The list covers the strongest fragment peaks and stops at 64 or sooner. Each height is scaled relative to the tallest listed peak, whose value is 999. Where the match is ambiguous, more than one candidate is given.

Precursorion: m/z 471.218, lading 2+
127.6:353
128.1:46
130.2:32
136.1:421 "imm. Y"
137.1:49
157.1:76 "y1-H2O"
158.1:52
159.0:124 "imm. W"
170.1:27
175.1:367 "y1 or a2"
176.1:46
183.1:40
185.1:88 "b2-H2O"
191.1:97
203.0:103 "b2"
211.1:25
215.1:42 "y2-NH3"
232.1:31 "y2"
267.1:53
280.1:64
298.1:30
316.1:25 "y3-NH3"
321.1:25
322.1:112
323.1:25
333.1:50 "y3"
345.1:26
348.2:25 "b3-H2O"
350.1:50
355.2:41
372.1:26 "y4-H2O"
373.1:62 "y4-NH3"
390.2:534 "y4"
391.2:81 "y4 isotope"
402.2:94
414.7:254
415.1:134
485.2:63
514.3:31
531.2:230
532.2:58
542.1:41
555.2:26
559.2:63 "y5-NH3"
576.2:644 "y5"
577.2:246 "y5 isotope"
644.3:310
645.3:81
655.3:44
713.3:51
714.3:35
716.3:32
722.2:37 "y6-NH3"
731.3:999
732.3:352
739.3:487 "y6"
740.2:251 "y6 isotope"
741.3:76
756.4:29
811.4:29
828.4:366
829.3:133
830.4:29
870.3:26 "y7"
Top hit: AMYWGTGR
Match confidence: very strong
Modified residues: none
Matched intensity: 45%
Cleavages seen: 6 of 7
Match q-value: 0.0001
Organism: Trichodesmium erythraeum

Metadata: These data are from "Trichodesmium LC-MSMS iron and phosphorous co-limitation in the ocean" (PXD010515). The sample under study is from Trichodesmium erythraeum IMS101. Recorded for this sample: strain: IMS101. Proteins were subjected to digestion with trypsin. The peptides were measured on Orbitrap Fusion. Low-resolution MS/MS; allow 0.5 m/z on fragment masses.